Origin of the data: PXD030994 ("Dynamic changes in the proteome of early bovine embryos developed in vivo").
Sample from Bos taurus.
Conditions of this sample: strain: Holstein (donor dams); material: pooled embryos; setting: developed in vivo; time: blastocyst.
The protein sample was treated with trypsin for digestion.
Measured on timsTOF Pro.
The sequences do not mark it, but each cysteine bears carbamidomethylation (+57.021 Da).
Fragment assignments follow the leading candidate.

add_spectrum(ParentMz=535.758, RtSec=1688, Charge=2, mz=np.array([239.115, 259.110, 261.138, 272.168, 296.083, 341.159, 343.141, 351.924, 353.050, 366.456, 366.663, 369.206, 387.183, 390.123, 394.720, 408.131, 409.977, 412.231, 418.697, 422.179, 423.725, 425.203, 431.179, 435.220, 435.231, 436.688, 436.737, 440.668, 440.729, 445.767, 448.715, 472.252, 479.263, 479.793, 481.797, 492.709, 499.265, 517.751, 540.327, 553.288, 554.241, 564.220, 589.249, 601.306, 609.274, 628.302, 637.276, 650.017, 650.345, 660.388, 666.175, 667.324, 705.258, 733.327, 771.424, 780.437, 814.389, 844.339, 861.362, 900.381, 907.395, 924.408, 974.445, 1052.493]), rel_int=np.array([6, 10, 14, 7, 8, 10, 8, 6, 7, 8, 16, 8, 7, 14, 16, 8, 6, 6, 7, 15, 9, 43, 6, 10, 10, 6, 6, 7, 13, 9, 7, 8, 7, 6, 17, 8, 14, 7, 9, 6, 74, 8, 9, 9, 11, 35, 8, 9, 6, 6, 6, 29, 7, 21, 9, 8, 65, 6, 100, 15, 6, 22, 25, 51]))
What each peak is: 425.203 is y3 | 554.241 is y4 | 667.324 is y5 | 814.389 is y6 | 924.408 is b7 | 239.115 is b2-H2O | 499.265 is b4-H2O | 628.302 is b5-H2O
Putative peptide: QQFIEYDK - high, 99%
Intensity explained: 31% | From protein: Reticulocalbin-2 (RCN2, Q0VCQ9) | Protein positions: 104-111 | Taxon: Bos taurus | Observed mass: 1069.501 Da | Stretches of unproven order: Y6-D7